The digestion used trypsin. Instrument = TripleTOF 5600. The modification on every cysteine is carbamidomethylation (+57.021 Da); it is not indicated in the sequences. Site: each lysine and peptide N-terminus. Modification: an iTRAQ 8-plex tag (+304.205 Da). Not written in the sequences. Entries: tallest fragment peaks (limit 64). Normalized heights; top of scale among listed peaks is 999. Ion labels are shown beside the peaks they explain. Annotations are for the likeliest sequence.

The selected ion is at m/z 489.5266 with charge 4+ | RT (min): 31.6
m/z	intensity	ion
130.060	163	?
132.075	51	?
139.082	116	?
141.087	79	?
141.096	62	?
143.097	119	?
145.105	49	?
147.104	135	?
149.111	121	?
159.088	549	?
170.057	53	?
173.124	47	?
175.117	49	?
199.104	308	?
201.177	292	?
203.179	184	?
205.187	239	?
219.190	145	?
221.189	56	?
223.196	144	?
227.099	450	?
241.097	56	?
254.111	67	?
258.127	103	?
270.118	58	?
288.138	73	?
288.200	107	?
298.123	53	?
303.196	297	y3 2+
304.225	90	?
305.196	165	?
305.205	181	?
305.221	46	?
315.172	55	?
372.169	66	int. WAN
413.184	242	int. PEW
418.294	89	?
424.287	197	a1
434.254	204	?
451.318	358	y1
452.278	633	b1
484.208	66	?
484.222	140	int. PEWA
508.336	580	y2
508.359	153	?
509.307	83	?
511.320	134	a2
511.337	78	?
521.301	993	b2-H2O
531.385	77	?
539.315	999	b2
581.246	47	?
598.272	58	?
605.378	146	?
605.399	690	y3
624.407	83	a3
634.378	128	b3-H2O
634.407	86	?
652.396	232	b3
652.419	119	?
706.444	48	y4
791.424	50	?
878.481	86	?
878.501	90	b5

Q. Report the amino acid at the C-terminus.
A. K (lysine).

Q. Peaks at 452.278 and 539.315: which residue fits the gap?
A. The peaks are 87.037 apart, matching serine (S) with residue mass 87.032.

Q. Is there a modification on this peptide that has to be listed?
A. The answer is no.

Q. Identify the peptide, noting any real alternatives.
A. FSIPEWANTPGK
Probability: 99%

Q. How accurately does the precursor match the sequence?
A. Referenced to the computed m/z of 489.5266, the error is 0.0 ppm.

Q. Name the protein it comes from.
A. Uncharacterized protein (Ahy_A05g023778, A0A445D4D6), residues 91 to 102.

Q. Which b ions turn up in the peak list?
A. b1, b2, b3 and b5.